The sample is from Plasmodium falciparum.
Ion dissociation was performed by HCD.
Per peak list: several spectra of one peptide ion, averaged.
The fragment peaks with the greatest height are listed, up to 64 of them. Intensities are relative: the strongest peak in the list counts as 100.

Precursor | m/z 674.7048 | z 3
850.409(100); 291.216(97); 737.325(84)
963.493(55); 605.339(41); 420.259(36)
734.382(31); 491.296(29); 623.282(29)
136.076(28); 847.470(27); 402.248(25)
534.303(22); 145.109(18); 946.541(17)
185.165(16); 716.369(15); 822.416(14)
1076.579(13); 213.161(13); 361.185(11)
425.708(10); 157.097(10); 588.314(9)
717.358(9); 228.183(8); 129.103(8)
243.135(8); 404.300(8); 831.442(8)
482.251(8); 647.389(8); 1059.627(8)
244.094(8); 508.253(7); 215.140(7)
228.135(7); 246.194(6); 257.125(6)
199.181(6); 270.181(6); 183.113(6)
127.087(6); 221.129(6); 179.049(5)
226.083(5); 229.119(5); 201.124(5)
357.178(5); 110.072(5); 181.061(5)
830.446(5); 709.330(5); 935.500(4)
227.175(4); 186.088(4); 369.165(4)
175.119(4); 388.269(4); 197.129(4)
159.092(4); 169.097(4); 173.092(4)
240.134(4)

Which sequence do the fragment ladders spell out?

Given a precursor m/z of 674.7048 and a charge of 3+, the neutral mass equals 2021.093 Da.

y series (read from the C-terminus; start 19.018, water plus a proton):
y1 291.216: +272.198 = K(+144.10)
y2 420.259: +129.043 = E
y3 491.296: +71.037 = A
y4 605.339: +114.043 = N
y5 734.382: +129.043 = E
y6 847.470: +113.088 = L/I
y7 946.541: +99.071 = V
y8 1059.627: +113.086 = L/I
Delta mass, final y ion to intact peptide (MH+): 962.47 = a gap, not read here

Beginning at a proton (1.007), read the b ions from the N-terminus:
b2 361.185: +360.178 = a gap, perhaps C + L/I, or D + T, or E + S, after taking off the terminal +144.10
b3 508.253: +147.068 = F
b4 623.282: +115.029 = D
b5 737.325: +114.043 = N
b6 850.409: +113.084 = L/I
b7 963.493: +113.084 = L/I
b8 1076.579: +113.086 = L/I

That gives {360.178}FDNLLLVLENAEK[+144.1021]; these steps do not settle the rest. Read L as L or I.

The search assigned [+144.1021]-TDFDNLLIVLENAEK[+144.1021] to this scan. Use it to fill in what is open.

[+144.1021]-TD accounts for the 360.178 gap (calc. 360.177).
Whole peptide: calculated 2021.092 Da, measured 2021.093.

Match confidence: high
Peak labels: 145.11 (intact tag), 185.17 (internal IV-CO), 186.09 (internal NA), 199.18 (internal LL-CO), 213.16 (internal IV), 215.14 (internal LE-CO), 226.08 (internal EN-H2O), 227.18 (internal LL), 228.14 (internal NL), 243.14 (internal LE), 244.09 (internal EN), 291.22 (y1), 357.18 (internal LEN), 361.19 (b2), 402.25 (y2-H2O), 420.26 (y2), 491.30 (y3), 508.25 (b3), 588.31 (y4-NH3), 605.34 (y4), 623.28 (b4), 709.33 (a5), 716.37 (y5-H2O), 717.36 (y5-NH3), 734.38 (y5), 737.33 (b5), 822.42 (a6), 830.45 (y6-NH3), 847.47 (y6), 850.41 (b6), 935.50 (a7), 946.54 (y7), 963.49 (b7), 1059.63 (y8), 1076.58 (b8)